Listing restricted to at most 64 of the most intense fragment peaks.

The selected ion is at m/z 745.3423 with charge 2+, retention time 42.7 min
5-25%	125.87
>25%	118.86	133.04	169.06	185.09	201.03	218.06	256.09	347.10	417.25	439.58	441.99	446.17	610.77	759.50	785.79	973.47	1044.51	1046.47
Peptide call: C[Carbamidomethyl]GEVPC[Carbamidomethyl]WLANQR
How sure: good
Error: +6.6 ppm | Matched intensity: 33% | Cleavages seen: 3 of 11 | Neutral mass: 1488.670 Da | Order not fixed by the main ion series: C1-G2, P5-R12
Fragment matches: 1044.51 [y8+]; 218.06 [b2+]; 347.10 [b3+]; 446.17 [b4+]; 133.04 [a1+]

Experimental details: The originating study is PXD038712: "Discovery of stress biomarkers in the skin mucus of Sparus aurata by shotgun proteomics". The sample was taken from Sparus aurata. The sample: material: skin mucus; treatment: hypoxia. Protein digestion was performed with trypsin. Source instrument: Q Exactive.